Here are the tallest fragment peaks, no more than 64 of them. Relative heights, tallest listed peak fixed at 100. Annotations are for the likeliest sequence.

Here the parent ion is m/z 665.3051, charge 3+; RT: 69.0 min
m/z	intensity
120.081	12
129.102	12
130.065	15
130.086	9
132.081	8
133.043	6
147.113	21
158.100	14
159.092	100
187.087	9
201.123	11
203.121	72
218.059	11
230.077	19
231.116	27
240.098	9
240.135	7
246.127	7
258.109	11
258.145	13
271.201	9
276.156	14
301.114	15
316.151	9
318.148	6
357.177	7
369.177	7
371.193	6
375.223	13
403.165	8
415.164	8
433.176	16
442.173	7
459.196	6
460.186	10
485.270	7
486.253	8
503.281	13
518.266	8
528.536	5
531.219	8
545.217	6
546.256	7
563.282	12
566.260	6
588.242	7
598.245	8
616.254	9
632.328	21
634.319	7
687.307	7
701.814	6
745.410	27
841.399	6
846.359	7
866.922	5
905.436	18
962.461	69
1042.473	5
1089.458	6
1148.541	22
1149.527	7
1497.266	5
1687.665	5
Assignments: 159.092 -> W immonium, 203.121 -> a(2), 962.461 -> y(8), 231.116 -> b(2), 745.410 -> y(6), 1148.541 -> y(9), 632.328 -> y(5), 147.113 -> y(1), 230.077 -> int. N[Deamidated]N, 905.436 -> y(7), 433.176 -> b(4), 301.114 -> int. N[Deamidated]NA, 276.156 -> y(2), 503.281 -> y(4), 258.145 -> y(2)-H2O, 375.223 -> y(3), 129.102 -> y(1)-H2O, 218.059 -> int. GC[Carbamidomethyl], 258.109 -> int. EQ, 460.186 -> int. GC[Carbamidomethyl]LE, 240.098 -> int. EQ-H2O, 130.086 -> y(1)-NH3, 316.151 -> int. SDI, 486.253 -> y(4)-NH3, 403.165 -> int. C[Carbamidomethyl]LE, 531.219 -> int. C[Carbamidomethyl]LEQ, 415.164 -> b(4)-H2O, 518.266 -> a(5), 846.359 -> b(8), 485.270 -> y(4)-H2O, 357.177 -> int. EQV, 546.256 -> b(5), 1089.458 -> b(10), 318.148 -> b(3), 133.043 -> C(cam) immonium, 566.260 -> y(9)-NH3++, 371.193 -> int. LEQ
What it could be: {"MVSDIN[Deamidated]NAWGC[Carbamidomethyl]LEQVEK": 0.50, "MVSDINN[Deamidated]AWGC[Carbamidomethyl]LEQVEK": 0.45}
These differ only in where the modification sits.
Source protein: Alpha-actinin-1 (ACTN1, P12814); Protein's organism: Homo sapiens; Neutral mass: 1992.893 Da

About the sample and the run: Source organism: Homo sapiens. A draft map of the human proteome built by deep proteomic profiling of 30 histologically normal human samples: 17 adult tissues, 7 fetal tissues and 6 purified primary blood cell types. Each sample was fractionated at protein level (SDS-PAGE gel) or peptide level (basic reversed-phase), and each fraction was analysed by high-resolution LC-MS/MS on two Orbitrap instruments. Sample conditions: clinical group: histologically normal; time: adult; material: prostate; extract: basic reversed-phase peptide fractionation; method: basic reversed-phase fractionation, LTQ Orbitrap Elite; fraction: 08. The proteins underwent trypsin digestion. The method of fragmentation was HCD.